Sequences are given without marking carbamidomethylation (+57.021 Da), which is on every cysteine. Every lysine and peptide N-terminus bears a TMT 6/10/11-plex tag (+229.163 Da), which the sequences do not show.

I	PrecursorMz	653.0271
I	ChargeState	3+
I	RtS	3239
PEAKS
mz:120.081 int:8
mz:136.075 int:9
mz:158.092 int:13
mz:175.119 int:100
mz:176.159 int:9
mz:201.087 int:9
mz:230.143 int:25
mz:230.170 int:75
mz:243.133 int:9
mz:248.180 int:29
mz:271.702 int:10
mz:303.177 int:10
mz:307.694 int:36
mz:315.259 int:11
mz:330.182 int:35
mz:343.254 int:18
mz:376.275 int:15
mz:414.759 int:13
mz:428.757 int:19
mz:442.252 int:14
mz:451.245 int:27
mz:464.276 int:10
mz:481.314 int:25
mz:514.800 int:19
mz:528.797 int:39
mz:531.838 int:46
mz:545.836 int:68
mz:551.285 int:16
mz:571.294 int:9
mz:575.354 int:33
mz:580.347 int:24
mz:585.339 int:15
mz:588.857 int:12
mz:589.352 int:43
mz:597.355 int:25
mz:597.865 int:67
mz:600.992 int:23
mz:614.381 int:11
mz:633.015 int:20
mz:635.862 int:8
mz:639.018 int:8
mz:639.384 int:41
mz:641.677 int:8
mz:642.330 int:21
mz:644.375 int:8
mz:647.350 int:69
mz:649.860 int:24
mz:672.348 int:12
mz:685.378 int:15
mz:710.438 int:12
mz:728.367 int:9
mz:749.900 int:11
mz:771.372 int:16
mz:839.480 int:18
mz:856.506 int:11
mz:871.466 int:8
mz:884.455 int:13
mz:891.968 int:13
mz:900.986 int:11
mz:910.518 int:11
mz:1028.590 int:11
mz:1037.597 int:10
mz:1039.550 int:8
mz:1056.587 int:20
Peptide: IRDLEAELEAEQRR - 0.99
Modified residues: only the fixed ones | Theoretical neutral mass: 1956.0591 Da | Bonds covered: 10 of 13 | Protein match: Paramyosin (A0A286QYA2) | Neutral mass: 1956.059 Da
Assigned peaks:
- y1-NH3, 158.092
- y1, 175.119
- internal EA, 201.087
- y3(2+), 230.143
- cleaved tag, 230.170
- internal LE, 243.133
- b3(2+), 307.694
- a1, 315.259
- y5(2+), 330.182
- b1, 343.254
- b5(2+), 428.757
- y3-NH3, 442.252
- y7(2+), 451.245
- b6(2+), 464.276
- b7(2+), 528.797
- y9(2+), 551.285
- y4-NH3, 571.294
- b8(2+), 585.339
- b3-NH3, 597.355
- b3, 614.381
- y5-NH3, 642.330
- parent-NH3(3+), 647.350
- b9(2+), 649.860
- y11(2+), 672.348
- b10(2+), 685.378
- b4-NH3, 710.438
- b11(2+), 749.900
- y6-NH3, 771.372
- b5-NH3, 839.480
- b5, 856.506
- y7-NH3, 884.455
- b6-NH3, 910.518
- a7, 1028.590
- b7, 1056.587

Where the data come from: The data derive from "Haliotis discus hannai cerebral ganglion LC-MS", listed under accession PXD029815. The sample was taken from Haliotis discus hannai. Sample details: run type: fraction series; material: cerebral ganglion; time of day: 00:00 (group D) and 12:00 (group L) mixed in TMT set. Proteolysis was carried out with trypsin. MS2 spectra: HCD, acquired on LTQ FT.